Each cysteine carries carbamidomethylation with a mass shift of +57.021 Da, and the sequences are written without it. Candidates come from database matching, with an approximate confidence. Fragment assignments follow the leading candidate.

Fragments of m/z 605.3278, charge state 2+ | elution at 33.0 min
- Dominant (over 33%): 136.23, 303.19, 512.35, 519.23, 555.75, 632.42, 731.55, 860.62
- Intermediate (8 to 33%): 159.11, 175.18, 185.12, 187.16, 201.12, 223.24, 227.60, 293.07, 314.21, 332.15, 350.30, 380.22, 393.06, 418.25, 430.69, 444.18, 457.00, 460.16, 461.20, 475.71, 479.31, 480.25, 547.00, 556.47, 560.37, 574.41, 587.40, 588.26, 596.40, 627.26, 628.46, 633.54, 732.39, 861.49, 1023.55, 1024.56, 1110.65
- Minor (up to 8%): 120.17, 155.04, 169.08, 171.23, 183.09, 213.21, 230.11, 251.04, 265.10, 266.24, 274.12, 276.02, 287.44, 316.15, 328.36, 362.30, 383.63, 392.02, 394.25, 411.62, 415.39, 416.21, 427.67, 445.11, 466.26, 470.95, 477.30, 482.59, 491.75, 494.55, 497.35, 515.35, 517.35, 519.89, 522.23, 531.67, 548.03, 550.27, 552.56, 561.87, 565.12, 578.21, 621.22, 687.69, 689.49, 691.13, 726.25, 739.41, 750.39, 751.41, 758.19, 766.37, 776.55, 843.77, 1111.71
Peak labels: 175.18 y1+, 303.19 y2+, 418.25 y3+, 519.23 y4+, 632.42 y5+, 731.55 y6+, 860.62 y7+, 1023.55 y8+, 512.35 y8++, 1110.65 y9+, 555.75 y9++, 187.16 b2+, 350.30 b3+, 479.31 b4+, 547.00 y9-H2O++, 169.08 b2-H2O+, 332.15 b3-H2O+, 461.20 b4-H2O+, 560.37 b5-H2O+, 159.11 a2+, 596.40 prec-H2O++, 136.23 imm(Y), 480.25 b4+ M+1, 633.54 y5+ M+1, 732.39 y6+ M+1, 861.49 y7+ M+1, 1024.56 y8+ M+1, 1111.71 y9+ M+1
Rank 1: VSYEVLTDKR (prob. 0.99)
Modifications: none | Molecular formula: C53H88N14O18 | Calculated mass: 1208.6401 Da | Share of listed intensity explained: 57% | Bonds covered: 9 of 9 | Source protein: Cold-shock protein (cspA, A0A1S1P6F4) | Neutral mass: 1208.641 Da

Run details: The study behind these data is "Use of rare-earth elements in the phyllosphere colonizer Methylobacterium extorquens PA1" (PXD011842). Source species: Methylorubrum extorquens PA1. Digested with trypsin. Fragmentation was carried out by HCD, with Orbitrap Fusion as the instrument. Fragment tolerance: 0.5 m/z.